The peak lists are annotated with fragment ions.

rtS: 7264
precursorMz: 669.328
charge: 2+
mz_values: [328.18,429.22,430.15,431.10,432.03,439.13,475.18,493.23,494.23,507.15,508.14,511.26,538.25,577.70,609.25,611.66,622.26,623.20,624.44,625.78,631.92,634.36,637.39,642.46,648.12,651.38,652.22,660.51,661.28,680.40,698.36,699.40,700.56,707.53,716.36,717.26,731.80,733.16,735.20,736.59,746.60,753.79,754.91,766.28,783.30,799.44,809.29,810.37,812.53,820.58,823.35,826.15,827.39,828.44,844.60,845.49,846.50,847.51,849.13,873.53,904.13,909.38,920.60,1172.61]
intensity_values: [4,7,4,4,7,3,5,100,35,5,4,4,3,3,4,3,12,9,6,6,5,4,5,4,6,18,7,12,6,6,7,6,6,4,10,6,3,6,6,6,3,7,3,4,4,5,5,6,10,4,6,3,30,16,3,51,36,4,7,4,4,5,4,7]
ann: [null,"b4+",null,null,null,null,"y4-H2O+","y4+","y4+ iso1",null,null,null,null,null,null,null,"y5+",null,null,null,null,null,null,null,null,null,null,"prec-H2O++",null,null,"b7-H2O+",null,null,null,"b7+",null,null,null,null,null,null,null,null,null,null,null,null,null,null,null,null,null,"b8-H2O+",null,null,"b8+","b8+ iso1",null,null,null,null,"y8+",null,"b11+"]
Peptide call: TLTISSLQ[+0.9840]PDDF
P(correct): 90%
Runners-up: none in contention
Calculated mass: 1336.6398 Da; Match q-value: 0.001; Order not fixed by the main ion series: T1-I4, S5-L7, P9-D11

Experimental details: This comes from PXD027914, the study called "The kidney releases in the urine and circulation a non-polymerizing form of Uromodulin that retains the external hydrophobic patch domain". In terms of species, the sample is from Homo sapiens. Sample conditions: method: Orbitrap Fusion Lumos, chymotrypsin digest, CID. Enzyme: chymotrypsin. Fragmentation was carried out by CID. Fragments were measured at unit resolution, so match them within 0.5 m/z.